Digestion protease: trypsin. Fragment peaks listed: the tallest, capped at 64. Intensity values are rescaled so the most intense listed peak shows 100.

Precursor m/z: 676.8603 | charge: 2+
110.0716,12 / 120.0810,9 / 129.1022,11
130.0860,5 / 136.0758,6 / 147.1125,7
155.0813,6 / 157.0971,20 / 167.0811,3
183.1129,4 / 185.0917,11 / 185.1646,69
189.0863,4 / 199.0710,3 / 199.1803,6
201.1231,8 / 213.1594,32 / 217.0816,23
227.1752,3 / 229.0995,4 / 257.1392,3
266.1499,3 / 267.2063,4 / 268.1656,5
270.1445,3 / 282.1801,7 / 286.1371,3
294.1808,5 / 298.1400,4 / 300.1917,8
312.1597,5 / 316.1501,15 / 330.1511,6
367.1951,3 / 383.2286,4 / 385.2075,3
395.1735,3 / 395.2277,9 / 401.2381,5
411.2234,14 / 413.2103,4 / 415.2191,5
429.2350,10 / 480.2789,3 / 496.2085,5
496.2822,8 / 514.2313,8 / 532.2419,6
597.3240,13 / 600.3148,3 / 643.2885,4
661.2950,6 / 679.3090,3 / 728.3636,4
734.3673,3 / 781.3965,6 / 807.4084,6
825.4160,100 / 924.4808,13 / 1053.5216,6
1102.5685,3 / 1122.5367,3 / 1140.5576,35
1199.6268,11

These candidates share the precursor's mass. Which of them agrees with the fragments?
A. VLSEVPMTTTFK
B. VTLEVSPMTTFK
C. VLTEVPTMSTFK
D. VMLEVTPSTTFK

The answer is A.

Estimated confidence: 99%
Explained peaks:
ion	m/z
y7	825.4160
a2	185.1646
y10	1140.5576
b2	213.1594
internal-SE	217.0816
internal-SEV	316.1501
b4-H2O	411.2234
y8	924.4808
y5	597.3240
y1-H2O	129.1022
b4	429.2350
imm. F	120.0810
y3	395.2277
internal-LS	201.1231
b3	300.1917
b3-H2O	282.1801
y1	147.1125
y9	1053.5216
y7-H2O	807.4084
internal-PMTTT	532.2419
y2	294.1808
a4	401.2381
y1-NH3	130.0860
internal-LS-H2O	183.1129
internal-SEV-H2O	298.1400
internal-SE-CO	189.0863
y7^2+	413.2103
y6	728.3636
internal-PM	229.0995
internal-PMTTTF	679.3090
internal-SE-H2O	199.0710